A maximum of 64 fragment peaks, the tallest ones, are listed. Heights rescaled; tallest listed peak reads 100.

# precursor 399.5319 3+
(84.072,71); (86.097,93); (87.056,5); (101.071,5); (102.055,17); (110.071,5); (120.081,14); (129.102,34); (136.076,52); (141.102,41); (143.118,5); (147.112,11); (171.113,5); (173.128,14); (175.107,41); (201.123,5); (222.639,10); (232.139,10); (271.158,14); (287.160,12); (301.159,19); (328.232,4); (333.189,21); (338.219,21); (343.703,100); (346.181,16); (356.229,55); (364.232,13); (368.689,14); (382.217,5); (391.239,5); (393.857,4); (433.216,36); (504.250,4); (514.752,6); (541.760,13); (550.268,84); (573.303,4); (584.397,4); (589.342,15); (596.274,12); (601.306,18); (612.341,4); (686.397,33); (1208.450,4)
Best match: PARFEYSNGR
Chance of being right: 99%
Formula: C52H77N17O16
Cleavages seen: 6 of 9
Precursor neutral mass: 1195.574 Da
Order not fixed by the main ion series: R3-E5, G9-R10
Peaks accounted for: 87.056 is imm. N | 102.055 is imm. E | 120.081 is imm. F | 136.076 is imm. Y | 141.102 is a2+ | 232.139 is y2+ | 301.159 is b5++ | 346.181 is y3+ | 393.857 is prec-NH3+++ | 433.216 is y4+ | 514.752 is y8++ | 541.760 is y9-NH3++ | 550.268 is y9++ | 596.274 is y5+ | 601.306 is b5+

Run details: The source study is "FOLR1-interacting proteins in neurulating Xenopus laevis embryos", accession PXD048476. This sample is of Xenopus laevis origin. Protease for the digest: trypsin. The mass spectrometer used for acquisition was Q Exactive.